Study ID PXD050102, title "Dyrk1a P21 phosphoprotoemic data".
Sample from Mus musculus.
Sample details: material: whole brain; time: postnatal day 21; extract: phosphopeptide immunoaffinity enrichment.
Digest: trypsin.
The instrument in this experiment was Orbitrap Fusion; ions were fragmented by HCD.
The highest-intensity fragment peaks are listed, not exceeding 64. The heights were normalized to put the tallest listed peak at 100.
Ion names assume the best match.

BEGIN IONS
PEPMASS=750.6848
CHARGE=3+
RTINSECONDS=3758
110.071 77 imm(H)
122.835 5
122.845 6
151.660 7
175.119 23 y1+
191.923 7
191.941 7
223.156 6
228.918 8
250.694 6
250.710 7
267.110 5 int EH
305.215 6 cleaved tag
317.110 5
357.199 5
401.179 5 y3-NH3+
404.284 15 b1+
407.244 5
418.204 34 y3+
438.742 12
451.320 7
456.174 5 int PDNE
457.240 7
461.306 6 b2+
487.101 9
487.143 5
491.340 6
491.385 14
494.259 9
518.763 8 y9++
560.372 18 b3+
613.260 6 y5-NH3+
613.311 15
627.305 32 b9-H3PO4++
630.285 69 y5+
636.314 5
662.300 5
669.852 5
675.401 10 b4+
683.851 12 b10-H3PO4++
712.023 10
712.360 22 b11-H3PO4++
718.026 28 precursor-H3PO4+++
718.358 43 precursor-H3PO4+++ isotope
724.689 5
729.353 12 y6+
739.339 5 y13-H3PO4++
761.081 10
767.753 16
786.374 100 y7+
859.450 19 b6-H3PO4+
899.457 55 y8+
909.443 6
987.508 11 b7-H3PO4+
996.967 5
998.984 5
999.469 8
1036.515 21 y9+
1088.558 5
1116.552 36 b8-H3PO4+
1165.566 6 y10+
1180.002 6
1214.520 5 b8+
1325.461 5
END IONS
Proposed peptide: (+304.21)-VGVDS(+79.97)DQEHLGVPDNER
Posterior probability: 99%
Mods: a TMTpro tag on the N-terminus and phosphorylation on S5 | Molecular formula: C84[13C]7H146N25[15N]2O37P | Mass error: +1.8 ppm | Share of listed intensity explained: 73% | Cleavages seen: 12 of 16 | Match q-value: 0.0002 | Protein: Sodium/hydrogen exchanger 6 (Slc9a6, A1L3P4) | Position in protein: 541-557 | Taxon: Mus musculus